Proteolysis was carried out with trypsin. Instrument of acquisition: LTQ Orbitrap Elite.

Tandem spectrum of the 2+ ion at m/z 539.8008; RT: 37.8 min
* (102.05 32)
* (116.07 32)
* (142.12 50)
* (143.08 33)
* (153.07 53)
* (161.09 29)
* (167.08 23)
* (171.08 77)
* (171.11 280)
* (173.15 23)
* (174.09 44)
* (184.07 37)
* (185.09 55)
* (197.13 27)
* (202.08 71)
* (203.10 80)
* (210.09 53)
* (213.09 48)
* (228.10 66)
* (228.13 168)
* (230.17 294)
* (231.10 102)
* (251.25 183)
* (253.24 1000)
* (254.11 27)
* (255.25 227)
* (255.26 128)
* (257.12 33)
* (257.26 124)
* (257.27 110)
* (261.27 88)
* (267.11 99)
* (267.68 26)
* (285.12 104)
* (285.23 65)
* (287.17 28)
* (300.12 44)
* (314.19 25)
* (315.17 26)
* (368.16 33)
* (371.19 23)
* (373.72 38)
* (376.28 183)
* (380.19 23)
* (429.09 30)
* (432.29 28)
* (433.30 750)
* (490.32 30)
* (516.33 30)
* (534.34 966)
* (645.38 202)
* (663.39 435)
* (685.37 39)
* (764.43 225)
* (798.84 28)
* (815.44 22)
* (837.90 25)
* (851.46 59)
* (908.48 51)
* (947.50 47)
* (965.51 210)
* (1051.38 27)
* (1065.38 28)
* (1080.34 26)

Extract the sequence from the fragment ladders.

At charge 2+, a precursor m/z of 539.8008 gives a neutral mass of 1077.587 Da.

The y-ion series, read from the C-terminus, with a start of 19.018 (water plus a proton):
y1 376.28: +357.26 = K(+229.16)
y2 433.30: +57.02 = G
y3 534.34: +101.04 = T
y4 663.39: +129.05 = E
y5 764.43: +101.04 = T
y6 851.46: +87.03 = S
y7 908.48: +57.02 = G
y8 965.51: +57.03 = G
Delta mass, final y ion to intact peptide (MH+): 113.08 = L/I

b series | from N-terminus | start H+ (1.007):
b2 171.11: +170.10 = a mass that would fit A + V, or G + L/I
b3 228.13: +57.02 = G
b4 315.17: +87.04 = S

The matching sequence is IGGSTETGK(tmt), which has a calculated mass of 1077.587 Da. The steps do not tell L from I, so the letters chosen there are not shown by the ladders.

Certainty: 99%
Matched peaks: y3 at 534.34, y2 at 433.30, y4 at 663.39, cleaved tag at 230.17, b2 at 171.11, y5 at 764.43, y8 at 965.51, y4-H2O at 645.38, y1 at 376.28, b3 at 228.13, int(TE) at 231.10, int(TE-CO) at 203.10, int(GGS) at 202.08, y6 at 851.46, y7 at 908.48, int(TE-H2O) at 213.09, y8-H2O at 947.50, y5-H2O++ at 373.72, int(GGS-H2O) at 184.07, E immonium at 102.05, y3-H2O at 516.33, a4 at 287.17, b4 at 315.17